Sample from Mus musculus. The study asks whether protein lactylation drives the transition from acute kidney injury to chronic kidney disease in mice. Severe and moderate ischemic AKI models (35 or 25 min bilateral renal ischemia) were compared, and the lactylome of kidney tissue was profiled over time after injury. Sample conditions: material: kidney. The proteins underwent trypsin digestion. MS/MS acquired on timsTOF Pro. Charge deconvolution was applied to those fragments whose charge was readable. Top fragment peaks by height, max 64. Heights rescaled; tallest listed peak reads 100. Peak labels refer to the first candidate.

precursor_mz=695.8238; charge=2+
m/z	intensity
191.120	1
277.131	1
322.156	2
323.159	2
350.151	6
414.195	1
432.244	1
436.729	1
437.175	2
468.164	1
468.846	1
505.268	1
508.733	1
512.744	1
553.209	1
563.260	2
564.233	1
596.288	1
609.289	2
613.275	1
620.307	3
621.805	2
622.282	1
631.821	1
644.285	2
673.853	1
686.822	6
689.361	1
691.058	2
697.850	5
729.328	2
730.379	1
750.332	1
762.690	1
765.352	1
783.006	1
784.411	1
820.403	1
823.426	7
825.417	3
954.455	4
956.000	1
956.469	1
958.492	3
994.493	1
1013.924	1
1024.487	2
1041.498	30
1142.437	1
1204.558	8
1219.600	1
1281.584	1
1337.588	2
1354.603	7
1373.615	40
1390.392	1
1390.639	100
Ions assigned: 609.289 y_5 | 823.426 y_6 +K[+86.0368] | 954.455 y_7 +M | 1041.498 y_8 +S | 1204.558 y_9 +Y | 350.151 b_2 +WY | 437.175 b_3 +S | 1024.487 y_8-NH3 | 512.744 y_8-NH3++ | 322.156 a_2 | 686.822 prec-H2O++ | 1390.639 prec
Top hit: WYSMK[+86.0368]ETTMK 0.85
Molecular formula: C62H95N13O19S2
Monoisotopic mass: 1389.6309 Da
Precursor error: +1.6 ppm
Bonds covered: 5 of 9
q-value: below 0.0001
From protein: Fibrinogen gamma chain (Fgg, Q8VCM7)
Order taken from the database: E6-K10